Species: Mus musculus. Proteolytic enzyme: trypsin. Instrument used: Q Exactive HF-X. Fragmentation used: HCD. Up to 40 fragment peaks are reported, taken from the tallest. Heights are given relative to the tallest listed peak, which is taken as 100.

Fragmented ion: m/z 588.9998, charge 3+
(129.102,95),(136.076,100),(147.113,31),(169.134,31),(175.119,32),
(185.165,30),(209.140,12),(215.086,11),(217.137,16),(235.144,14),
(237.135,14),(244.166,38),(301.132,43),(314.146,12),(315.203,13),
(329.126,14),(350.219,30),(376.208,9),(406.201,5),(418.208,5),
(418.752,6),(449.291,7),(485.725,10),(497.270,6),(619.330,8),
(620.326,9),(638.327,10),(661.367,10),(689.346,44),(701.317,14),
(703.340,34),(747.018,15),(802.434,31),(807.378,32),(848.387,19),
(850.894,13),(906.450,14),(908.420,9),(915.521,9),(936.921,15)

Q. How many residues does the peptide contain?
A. Residues: 17.

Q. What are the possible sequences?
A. VIHVESGKILTGTDAPK (high)

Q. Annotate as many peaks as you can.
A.
129.10 → y(1)-H2O
147.11 → y(1)
185.17 → a(2)
244.17 → y(2)
315.20 → y(3)
350.22 → b(3)
449.29 → b(4)
689.35 → y(7)
802.43 → y(8)
915.52 → y(9)

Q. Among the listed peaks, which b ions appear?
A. b3 and b4.

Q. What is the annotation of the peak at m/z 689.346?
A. The ion at m/z 689.346 is y(7), corresponding to the last 7 residues (TGTDAPK), charge 1+.

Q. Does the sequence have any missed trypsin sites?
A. Missed after K8; count 1.